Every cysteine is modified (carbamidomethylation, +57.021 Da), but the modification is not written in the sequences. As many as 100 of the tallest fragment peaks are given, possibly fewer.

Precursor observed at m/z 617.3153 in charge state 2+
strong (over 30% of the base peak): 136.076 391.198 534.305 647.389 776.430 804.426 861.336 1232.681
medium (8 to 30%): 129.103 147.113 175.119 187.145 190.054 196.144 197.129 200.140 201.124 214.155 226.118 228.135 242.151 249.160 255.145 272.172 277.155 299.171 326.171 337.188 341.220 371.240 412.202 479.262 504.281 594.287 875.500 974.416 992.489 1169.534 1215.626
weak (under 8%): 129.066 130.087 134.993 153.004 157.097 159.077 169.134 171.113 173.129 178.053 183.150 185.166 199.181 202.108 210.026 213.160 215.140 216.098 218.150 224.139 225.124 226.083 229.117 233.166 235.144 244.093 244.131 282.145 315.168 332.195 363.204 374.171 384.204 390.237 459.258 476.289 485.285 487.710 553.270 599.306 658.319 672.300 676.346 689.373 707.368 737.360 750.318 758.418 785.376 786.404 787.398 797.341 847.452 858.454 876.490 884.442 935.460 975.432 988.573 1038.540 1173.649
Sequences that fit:
* QLGMPLDFNAK (0.90)
Chemical formula: C55H88N14O16S | Precursor error: -5.1 ppm | Share of listed intensity explained: 29% | Cleavages seen: 9 of 10 | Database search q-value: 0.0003 | Protein's organism: Saccharomyces cerevisiae
Fragment matches: y1 (147.113), y2 (218.150), y3 (332.195), y4 (479.262), y5 (594.287), y6 (707.368), y7 (804.426), y8 (935.460), y9 (992.489), b2 (242.151), b3 (299.171), y1-H2O (129.103), y1-NH3 (130.087), y2-H2O (200.140), y2-NH3 (201.124), y3-NH3 (315.168), y7-NH3 (787.398), b2-H2O (224.139), b2-NH3 (225.124), b3-NH3 (282.145), b4-H2O (412.202), b7-H2O (737.360), b8-H2O (884.442), a2 (214.155), internal-PLD (326.171), internal-PLDFNA (658.319)

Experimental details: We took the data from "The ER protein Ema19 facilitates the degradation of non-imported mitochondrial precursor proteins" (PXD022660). The study covers Chlamydomonas reinhardtii and Saccharomyces cerevisiae. Sample conditions: material: cell lysate; medium: full medium with 2% glucose; extract: GFP-Trap co-immunoprecipitation, on-bead tryptic digest. The digestion used trypsin. Mass spectrometer used: Q Exactive HF. The software merged each recognised isotope cluster into one peak at charge 1.